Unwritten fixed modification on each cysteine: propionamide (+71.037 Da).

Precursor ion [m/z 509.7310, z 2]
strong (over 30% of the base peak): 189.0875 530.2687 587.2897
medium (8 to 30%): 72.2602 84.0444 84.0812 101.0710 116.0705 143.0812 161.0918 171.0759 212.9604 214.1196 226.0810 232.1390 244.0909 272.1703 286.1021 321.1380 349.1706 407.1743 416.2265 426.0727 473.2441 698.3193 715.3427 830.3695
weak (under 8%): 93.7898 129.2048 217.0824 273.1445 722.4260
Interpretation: STDQGGGGSPR
Confidence: very high, 99%
Modifications: none; Molecular formula: C38H63N15O18; Calculated monoisotopic mass: 1017.4476 Da; Bonds covered: 7 of 10; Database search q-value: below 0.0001; Species: Bos taurus; Precursor neutral mass: 1017.447 Da; Order not shown by the fragments: S1-T2, G8-S9, P10-R11
Peak labels: imm(Q-NH3) (84.0444) | imm(Q) (101.0710) | a2 (161.0918) | b2-H2O (171.0759) | b2 (189.0875) | internal TD (217.0824) | internal DQ (244.0909) | y2 (272.1703) | b3-H2O (286.1021) | y8-H2O²⁺ (349.1706) | y9-NH3²⁺ (407.1743) | y4 (416.2265) | y5 (473.2441) | y6 (530.2687) | y7 (587.2897) | y8-NH3 (698.3193) | y8 (715.3427) | y9 (830.3695)

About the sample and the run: The sample under study is from Bos taurus. Protein digestion was performed with trypsin. Instrument | Q Exactive HF.